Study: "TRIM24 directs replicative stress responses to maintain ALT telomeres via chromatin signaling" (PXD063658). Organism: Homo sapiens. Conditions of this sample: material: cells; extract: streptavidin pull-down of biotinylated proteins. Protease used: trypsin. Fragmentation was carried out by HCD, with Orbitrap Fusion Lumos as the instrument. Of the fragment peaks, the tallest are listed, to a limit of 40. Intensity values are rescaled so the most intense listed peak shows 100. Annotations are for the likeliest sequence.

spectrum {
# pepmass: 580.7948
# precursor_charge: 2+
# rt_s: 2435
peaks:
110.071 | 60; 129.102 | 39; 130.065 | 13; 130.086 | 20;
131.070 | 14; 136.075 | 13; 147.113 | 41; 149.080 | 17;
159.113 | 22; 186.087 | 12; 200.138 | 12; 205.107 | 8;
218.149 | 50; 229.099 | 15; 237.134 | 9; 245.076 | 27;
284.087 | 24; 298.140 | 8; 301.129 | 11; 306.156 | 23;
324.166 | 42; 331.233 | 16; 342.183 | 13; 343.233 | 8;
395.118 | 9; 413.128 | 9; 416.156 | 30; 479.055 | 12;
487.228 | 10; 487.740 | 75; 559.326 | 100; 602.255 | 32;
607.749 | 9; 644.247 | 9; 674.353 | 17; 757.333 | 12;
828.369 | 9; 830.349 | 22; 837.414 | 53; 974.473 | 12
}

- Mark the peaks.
  147.113 -> y1 +K, 218.149 -> y2 +A, 331.233 -> y3 +I, 559.326 -> y5 +PM, 674.353 -> y6 +D, 837.414 -> y7 +Y, 974.473 -> y8 +H, 487.740 -> y8²⁺, 324.166 -> b3 +SVH, 487.228 -> b4 +Y, 602.255 -> b5 +D, 830.349 -> b7 +PM, 129.102 -> y1-H2O, 130.086 -> y1-NH3, 200.138 -> y2-H2O, 306.156 -> b3-H2O, 159.113 -> a2, 229.099 -> internal-PM, 237.134 -> internal-VH, 301.129 -> internal-HY, 342.183 -> internal-PMI, 416.156 -> internal-HYD, 110.071 -> immonium H, 136.075 -> immonium Y

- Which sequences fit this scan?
  SVHYDPMIAK [near certain, 99%]